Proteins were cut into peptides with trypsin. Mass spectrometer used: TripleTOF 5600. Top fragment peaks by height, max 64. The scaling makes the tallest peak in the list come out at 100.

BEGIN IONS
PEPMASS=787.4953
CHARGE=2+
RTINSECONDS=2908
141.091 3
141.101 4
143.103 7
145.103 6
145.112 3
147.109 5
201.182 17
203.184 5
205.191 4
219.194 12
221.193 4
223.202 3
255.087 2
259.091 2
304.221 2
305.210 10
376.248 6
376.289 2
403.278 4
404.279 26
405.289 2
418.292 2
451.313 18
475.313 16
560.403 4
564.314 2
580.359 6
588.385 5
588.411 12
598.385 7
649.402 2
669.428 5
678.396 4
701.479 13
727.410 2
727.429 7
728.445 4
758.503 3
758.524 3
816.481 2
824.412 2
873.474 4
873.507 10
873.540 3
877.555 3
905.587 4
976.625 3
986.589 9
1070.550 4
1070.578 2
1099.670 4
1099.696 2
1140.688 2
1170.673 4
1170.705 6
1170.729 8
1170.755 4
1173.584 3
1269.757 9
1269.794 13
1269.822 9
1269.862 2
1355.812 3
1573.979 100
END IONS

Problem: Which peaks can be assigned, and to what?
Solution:
305.210	tag ion
376.289	a1
404.279	b1
451.313	y1
475.313	b2
560.403	a3
588.411	b3
598.385	y2
669.428	y3
701.479	b4
758.503	b5
816.481	y4
873.507	y5
905.587	b6
976.625	b7
986.589	y6
1099.670	y7
1170.729	y8
1573.979	p

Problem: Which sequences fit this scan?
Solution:
#1 (+304.21)-VAILGFAFK(+304.21), 99%

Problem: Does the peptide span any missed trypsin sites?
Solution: No missed sites.

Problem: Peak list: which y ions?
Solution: y1, y2, y3, y4, y5, y6, y7 and y8.